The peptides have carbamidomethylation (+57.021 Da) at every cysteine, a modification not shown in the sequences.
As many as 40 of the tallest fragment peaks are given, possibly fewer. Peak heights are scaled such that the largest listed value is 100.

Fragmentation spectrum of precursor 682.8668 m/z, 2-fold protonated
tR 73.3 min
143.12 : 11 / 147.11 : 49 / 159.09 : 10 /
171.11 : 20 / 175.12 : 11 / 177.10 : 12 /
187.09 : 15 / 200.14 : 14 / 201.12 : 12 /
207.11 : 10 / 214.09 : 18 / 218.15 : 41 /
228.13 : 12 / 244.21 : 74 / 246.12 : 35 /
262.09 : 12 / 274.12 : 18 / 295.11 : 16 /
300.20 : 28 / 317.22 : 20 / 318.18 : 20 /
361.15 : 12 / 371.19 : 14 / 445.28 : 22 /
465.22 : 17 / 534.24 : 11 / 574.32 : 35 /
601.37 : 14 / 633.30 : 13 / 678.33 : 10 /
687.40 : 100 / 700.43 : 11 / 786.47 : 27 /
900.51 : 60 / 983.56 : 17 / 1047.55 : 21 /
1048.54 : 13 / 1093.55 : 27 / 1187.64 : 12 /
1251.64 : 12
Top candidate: LGFM(ox)NVLEQVAK [high, 99%]
Modified residues: oxidation on M4
Elemental formula: C61H101N15O18S
Monoisotopic mass: 1363.7170 Da
Explained intensity: 65%
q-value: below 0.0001
Organism: Entamoeba histolytica
Fragment assignments: 687.40 is y6, 900.51 is y8, 147.11 is y1, 218.15 is y2, 574.32 is y5, 786.47 is y7, 445.28 is y4, 1047.55 is y9, 317.22 is y3, 318.18 is b3, 171.11 is b2, 465.22 is b4, 983.56 is y9-CH4SO, 295.11 is internal-FM(ox), 371.19 is internal-LEQ, 200.14 is y2-H2O, 1187.64 is y11-CH4SO, 1251.64 is y11, 262.09 is internal-M(ox)N, 361.15 is internal-M(ox)NV, 201.12 is y2-NH3, 228.13 is internal-QV, 143.12 is a2, 678.33 is b6

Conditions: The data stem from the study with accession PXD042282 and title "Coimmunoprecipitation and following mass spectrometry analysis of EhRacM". Sample from Entamoeba histolytica HM-1:IMSS. The sample: strain: HM-1:IMSS; material: trophozoites; genotype: empty vector (pEhEx-HA mock); treatment: DSP crosslinking; medium: BIS medium; extract: anti-HA co-immunoprecipitation eluate. Enzymatic digestion was performed using trypsin. Instrument | Orbitrap Fusion Lumos.